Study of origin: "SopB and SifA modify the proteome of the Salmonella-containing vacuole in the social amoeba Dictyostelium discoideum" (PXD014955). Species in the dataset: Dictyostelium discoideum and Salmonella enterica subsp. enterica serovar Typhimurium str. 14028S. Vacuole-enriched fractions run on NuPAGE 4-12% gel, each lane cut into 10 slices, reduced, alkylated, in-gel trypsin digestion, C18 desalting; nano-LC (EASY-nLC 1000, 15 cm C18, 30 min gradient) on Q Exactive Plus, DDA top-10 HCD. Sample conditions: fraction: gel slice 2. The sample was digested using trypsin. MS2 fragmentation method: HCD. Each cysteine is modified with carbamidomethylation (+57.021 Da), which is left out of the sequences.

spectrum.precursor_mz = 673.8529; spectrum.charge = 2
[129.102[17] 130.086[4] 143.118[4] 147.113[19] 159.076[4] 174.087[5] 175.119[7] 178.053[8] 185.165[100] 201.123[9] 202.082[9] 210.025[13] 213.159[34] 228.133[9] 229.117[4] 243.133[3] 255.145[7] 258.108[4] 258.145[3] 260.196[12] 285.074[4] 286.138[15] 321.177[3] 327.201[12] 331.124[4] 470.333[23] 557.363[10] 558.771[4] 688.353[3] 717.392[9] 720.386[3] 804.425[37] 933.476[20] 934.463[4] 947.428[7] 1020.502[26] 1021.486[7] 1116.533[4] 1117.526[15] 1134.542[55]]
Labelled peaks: 147.113: y1 +K, 260.196: y2 +I, 470.333: y4 +PI, 557.363: y5 +S, 717.392: y6 +C, 804.425: y7 +S, 933.476: y8 +E, 1020.502: y9 +S, 1134.542: y10 +N, 213.159: b2 +VI, 327.201: b3 +N, 129.102: y1-18, 130.086: y1-17, 1116.533: y10-18, 1117.526: y10-17, 558.771: y10-18(2+), 185.165: a2, 174.087: int(NS-28), 202.082: int(NS), 228.133: int(IN), 331.124: int(NSE)
Suggested sequence: VINSESCSPIIK
Certainty: confident, 99%
Mods: only the fixed ones
Precursor mass error: +0.1 ppm
From protein: Putative phagocytic receptor 1a (phg1a, Q55FP0)
Position in protein: 106-117
Protein's organism: Dictyostelium discoideum